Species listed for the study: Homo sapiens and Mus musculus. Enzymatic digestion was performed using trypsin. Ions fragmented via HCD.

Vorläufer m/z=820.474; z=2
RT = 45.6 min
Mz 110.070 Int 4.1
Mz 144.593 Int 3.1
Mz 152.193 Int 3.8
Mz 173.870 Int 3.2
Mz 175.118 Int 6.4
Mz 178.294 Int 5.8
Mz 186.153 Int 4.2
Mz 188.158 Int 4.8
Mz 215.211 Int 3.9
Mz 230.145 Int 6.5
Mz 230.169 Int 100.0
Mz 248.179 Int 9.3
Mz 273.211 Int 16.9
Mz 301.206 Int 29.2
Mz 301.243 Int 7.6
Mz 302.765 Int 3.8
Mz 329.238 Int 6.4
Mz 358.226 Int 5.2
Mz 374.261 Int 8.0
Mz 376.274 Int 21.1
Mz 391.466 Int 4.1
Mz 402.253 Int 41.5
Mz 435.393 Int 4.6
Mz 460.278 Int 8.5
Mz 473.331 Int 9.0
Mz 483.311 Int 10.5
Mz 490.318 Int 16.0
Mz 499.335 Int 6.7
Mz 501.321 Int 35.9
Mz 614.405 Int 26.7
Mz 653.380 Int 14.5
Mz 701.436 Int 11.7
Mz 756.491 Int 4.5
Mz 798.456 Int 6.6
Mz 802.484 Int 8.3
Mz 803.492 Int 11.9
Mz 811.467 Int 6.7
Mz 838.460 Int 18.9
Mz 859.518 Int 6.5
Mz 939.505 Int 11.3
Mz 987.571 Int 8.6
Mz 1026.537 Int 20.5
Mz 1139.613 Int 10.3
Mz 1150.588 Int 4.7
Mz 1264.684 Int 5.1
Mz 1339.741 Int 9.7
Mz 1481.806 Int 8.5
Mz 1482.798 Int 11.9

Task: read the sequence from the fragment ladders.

Precursor neutral mass is 1638.933 Da (m/z 820.474, charge state 2+).

y series (read from the C-terminus; start 19.018, water plus a proton):
y1 376.274: +357.256 = K(+229.16)
y2 490.318: +114.044 = N
y3 653.380: +163.062 = Y
y5 838.460: +185.080 = maybe A + N, or G + Q; order not shown
y6 939.505: +101.045 = T
y7 1026.537: +87.032 = S
y8 1139.613: +113.076 = L/I
y10 1339.741: +200.128 = maybe L/I + S, or T + V; order not shown
MH+ minus the last y ion: 300.20 = A with the terminal +229.16

b ladder (N-terminus first), start = proton (1.007):
b1 301.206: +300.199 = A with the terminal +229.16
b2 402.253: +101.047 = T
b3 501.321: +99.068 = V
b4 614.405: +113.084 = L/I
b5 701.436: +87.031 = S
b6 802.484: +101.048 = T
b8 987.571: +185.087 = maybe A + N, or G + Q; order not shown
From the last b ion to the whole peptide (MH+, less water): 634.36 = a gap that this step does not resolve

Result: [TMT6plex]-ATVLST[185.087 Da]YNK[TMT6plex], incomplete where a mass is shown. L is written for L/I.

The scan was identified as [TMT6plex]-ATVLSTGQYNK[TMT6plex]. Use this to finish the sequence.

Gap 185.087 -> GQ (185.080)
Total: 1638.935 Da calculated, 1638.933 Da from the precursor.

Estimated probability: 99%
Fragment assignments: intact tag at 230.169; b2+ at 402.253; b3+ at 501.321; b1+ at 301.206; b4+ at 614.405; y1+ at 376.274; y7+ at 1026.537; y5+ at 838.460; a1+ at 273.211; y2+ at 490.318; y3+ at 653.380; b5+ at 701.436; y6+ at 939.505; b3-H2O+ at 483.311; y8+ at 1139.613; y10+ at 1339.741; a3+ at 473.331; b8+ at 987.571; b6+ at 802.484; a2+ at 374.261; precursor-H2O++ at 811.467